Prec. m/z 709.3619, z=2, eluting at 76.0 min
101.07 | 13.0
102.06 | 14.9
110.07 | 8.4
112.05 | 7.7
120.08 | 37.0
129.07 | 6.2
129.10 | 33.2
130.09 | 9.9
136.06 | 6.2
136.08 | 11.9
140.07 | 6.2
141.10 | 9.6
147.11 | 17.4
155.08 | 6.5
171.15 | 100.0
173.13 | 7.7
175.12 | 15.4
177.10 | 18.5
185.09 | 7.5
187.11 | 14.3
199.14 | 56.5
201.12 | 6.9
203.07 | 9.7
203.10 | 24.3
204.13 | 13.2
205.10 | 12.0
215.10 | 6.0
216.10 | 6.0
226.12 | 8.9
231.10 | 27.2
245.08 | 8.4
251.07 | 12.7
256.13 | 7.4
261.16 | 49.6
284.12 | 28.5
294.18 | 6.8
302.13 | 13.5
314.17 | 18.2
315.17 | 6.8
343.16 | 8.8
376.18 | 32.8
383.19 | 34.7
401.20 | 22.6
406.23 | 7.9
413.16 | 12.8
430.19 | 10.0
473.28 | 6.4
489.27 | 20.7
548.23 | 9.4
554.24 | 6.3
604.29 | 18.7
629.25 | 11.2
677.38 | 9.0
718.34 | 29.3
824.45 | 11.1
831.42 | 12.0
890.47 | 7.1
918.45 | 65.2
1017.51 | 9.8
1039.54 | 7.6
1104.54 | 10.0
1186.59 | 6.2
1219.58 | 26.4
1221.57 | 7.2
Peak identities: [(147.11, "y1 +K"), (204.13, "y2 +G"), (376.18, "y3 +D[Carbamidomethyl]"), (489.27, "y4 +L"), (604.29, "y5 +D"), (718.34, "y6 +N"), (831.42, "y7 +L"), (918.45, "y8 +S"), (1017.51, "y9 +V"), (1219.58, "y11 +DS"), (199.14, "b2 +VV"), (314.17, "b3 +D"), (401.20, "b4 +S"), (129.10, "y1-H2O"), (130.09, "y1-NH3"), (187.11, "y2-NH3"), (383.19, "b4-H2O"), (171.15, "a2"), (173.13, "internal SL-CO"), (201.12, "internal SL"), (203.07, "internal DS"), (215.10, "internal VD"), (284.12, "internal VDS-H2O"), (302.13, "internal VDS"), (343.16, "internal LND"), (430.19, "internal SLND")]
Candidate sequences:
- VVDSVSLNDLD[Carbamidomethyl]GK | 70%

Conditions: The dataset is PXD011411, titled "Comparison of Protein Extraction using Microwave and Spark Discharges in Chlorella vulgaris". The sample is from Chlorella vulgaris. Digestion protease: trypsin. The measurements used Q Exactive as the mass spectrometer and HCD for fragmentation.